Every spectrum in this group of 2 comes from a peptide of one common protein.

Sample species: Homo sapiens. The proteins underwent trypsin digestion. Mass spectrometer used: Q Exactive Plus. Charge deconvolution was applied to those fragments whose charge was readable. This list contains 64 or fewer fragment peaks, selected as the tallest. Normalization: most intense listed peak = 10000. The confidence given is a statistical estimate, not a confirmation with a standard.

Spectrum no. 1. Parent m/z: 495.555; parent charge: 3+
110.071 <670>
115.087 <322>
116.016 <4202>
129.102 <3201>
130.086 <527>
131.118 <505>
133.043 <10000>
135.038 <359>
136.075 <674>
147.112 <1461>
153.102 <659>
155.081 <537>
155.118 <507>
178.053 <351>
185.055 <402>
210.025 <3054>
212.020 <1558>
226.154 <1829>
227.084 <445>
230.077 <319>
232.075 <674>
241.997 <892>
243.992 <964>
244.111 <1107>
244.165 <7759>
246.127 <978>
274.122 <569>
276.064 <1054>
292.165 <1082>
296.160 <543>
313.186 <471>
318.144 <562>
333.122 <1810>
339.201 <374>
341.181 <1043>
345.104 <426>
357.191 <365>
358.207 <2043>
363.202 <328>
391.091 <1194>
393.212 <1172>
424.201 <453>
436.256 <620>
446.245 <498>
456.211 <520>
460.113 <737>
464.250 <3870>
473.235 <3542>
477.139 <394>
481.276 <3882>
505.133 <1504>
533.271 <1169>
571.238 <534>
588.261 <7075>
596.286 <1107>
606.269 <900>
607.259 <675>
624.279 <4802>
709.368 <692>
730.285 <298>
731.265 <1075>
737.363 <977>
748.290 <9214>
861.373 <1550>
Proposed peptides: {"KYTAC[Carbamidomethyl]LC[Carbamidomethyl]DDNPK": "99%"}
Ions assigned:
- 147.112: y1
- 244.165: y2
- 358.207: y3
- 473.235: y4
- 588.261: y5
- 748.290: y6
- 861.373: y7
- 292.165: b2
- 393.212: b3
- 464.250: b4
- 624.279: b5
- 737.363: b6
- 129.102: y1-H2O
- 130.086: y1-NH3
- 226.154: y2-H2O
- 341.181: y3-NH3
- 456.211: y4-NH3
- 571.238: y5-NH3
- 730.285: y6-H2O
- 731.265: y6-NH3
- 606.269: b5-H2O
- 607.259: b5-NH3
- 436.256: a4
- 596.286: a5
- 709.368: a6
- 230.077: int(DN)
- 232.075: int(AC[Carbamidomethyl])
- 246.127: int(C[Carbamidomethyl]L-CO)
- 274.122: int(C[Carbamidomethyl]L)
- 276.064: int(C[Carbamidomethyl]D)
- 333.122: int(TAC[Carbamidomethyl])
- 345.104: int(DDN)
- 391.091: int(C[Carbamidomethyl]DD)
- 505.133: int(C[Carbamidomethyl]DDN)
- 133.043: immonium C(cam)
- 136.075: immonium Y

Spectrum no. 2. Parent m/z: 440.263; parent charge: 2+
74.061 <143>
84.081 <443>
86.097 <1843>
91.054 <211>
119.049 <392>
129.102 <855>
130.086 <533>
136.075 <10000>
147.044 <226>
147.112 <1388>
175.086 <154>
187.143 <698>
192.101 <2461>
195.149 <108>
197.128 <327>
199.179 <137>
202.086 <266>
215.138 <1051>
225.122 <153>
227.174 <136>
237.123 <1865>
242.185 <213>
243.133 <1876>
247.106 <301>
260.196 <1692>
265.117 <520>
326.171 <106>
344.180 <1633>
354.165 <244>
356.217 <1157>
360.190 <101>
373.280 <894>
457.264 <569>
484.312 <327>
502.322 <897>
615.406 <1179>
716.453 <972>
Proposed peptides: {"YTIEILK": "99%"}
Ions assigned:
- 147.112: y1
- 260.196: y2
- 373.280: y3
- 502.322: y4
- 615.406: y5
- 716.453: y6
- 265.117: b2
- 129.102: y1-H2O
- 130.086: y1-NH3
- 242.185: y2-H2O
- 484.312: y4-H2O
- 247.106: b2-H2O
- 360.190: b3-H2O
- 237.123: a2
- 187.143: int(TI-CO)
- 197.128: int(TI-H2O)
- 199.179: int(IL-CO)
- 215.138: int(TI)
- 225.122: int(IE-H2O)
- 227.174: int(IL)
- 243.133: int(IE)
- 326.171: int(TIE-H2O)
- 344.180: int(TIE)
- 356.217: int(IEI)
- 457.264: int(TIEI)
- 74.061: immonium T
- 84.081: immonium K-NH3
- 86.097: immonium L/I
- 136.075: immonium Y

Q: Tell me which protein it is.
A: Prolactin-inducible protein (PIP, P12273).

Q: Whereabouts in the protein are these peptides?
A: KYTACLCDDNPK (85-96), YTIEILK (138-144).

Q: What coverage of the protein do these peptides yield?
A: 19 of its 146 residues (13%).